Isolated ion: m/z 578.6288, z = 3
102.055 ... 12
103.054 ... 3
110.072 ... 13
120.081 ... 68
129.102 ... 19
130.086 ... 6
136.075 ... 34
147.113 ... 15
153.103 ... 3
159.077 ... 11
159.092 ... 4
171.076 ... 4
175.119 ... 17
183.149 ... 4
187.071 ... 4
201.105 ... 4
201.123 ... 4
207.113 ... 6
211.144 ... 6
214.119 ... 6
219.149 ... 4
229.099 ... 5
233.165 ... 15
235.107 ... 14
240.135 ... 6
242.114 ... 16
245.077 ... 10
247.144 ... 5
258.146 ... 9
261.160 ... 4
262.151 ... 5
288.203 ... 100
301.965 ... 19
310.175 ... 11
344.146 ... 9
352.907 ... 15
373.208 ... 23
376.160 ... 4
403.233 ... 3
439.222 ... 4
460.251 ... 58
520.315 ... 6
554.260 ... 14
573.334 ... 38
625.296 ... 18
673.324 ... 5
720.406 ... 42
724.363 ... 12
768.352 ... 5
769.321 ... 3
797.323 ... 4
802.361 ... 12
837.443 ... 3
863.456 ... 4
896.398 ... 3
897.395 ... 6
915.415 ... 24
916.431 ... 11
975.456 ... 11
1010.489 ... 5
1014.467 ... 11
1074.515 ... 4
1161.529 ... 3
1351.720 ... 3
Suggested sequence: EKINGEDEVFIGDIR
Match confidence: 99%
Elemental formula: C75H120N20O27; Calculated monoisotopic mass: 1732.8632 Da; Precursor error: +0.8 ppm; Order not fixed by the main ion series: E1-K2, I3-N4, G5-E8
Labelled peaks: 102.055 a1 | 120.081 immonium F | 159.077 int(GE-CO) | 175.119 y1 | 187.071 int(GE) | 219.149 int(VF-CO) | 233.165 int(FI-CO) | 240.135 b2-H2O | 245.077 int(ED) | 247.144 int(VF) | 258.146 b2 | 261.160 int(FI) | 288.203 y2 | 344.146 int(DEV) | 403.233 y3 | 460.251 y4 | 573.334 y5 | 625.296 y11^2 | 673.324 y12-H2O^2 | 720.406 y6 | 768.352 b7-H2O | 897.395 b8-H2O | 915.415 b8 | 1014.467 b9 | 1161.529 b10

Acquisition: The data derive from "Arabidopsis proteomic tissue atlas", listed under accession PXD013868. Sample source (organism): Arabidopsis thaliana. Sample conditions: strain: Columbia-0; genotype: wild type. The digestion used trypsin. Spectra were acquired by HCD fragmentation; the instrument was Q Exactive HF.